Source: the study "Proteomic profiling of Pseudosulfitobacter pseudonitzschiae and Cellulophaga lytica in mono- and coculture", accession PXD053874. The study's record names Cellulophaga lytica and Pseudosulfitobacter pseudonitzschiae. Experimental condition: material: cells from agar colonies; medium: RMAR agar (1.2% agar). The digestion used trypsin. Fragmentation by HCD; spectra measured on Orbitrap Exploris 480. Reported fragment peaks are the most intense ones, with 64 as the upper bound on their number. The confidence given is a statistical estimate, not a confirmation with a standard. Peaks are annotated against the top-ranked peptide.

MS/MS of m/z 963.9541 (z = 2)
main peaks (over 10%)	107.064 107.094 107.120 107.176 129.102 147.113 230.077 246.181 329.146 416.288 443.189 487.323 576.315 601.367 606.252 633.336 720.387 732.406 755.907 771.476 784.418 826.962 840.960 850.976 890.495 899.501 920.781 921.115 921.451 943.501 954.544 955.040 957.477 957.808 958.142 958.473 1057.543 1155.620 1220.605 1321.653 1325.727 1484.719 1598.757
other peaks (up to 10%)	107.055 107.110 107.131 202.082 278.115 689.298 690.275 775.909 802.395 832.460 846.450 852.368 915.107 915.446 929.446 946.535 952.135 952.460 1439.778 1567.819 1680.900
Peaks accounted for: 147.113: y1+, 576.315: y5+, 633.336: y6+, 732.406: y7+, 846.450: y8+, 943.501: y9+, 1057.543: y10+, 1220.605: y11+, 1321.653: y12+, 1484.719: y13+, 1598.757: y14+, 230.077: b2+, 329.146: b3+, 443.189: b4+, 606.252: b5+, 129.102: y1-H2O+, 690.275: b6-NH3+, 202.082: a2+
Possible sequences: {"NDVNYTYNPNVGPGFQK": "99%"}
Mods: none
Elemental formula: C86H123N23O28
Calculated monoisotopic mass: 1925.8908 Da
Intensity explained: 35%
Bonds covered: 12 of 16
Source protein: Outer membrane protein beta-barrel domain-containing protein (Celly_0699, F0RBR7)
Location: 816-832
Species: Cellulophaga lytica
Residues the ladder does not order: N1-D2, P13-Q16
Probably co-isolated: KPGMTREELIGINAGIVK, charge 2, m/z 963.55; its peaks: 246.181: y2+, 416.288: y4+, 487.323: y5+, 601.367: y6+, 771.476: y8+, 929.446: b8+, 1155.620: b10+, 1325.727: b12+, 1567.819: b15+, 1680.900: b16+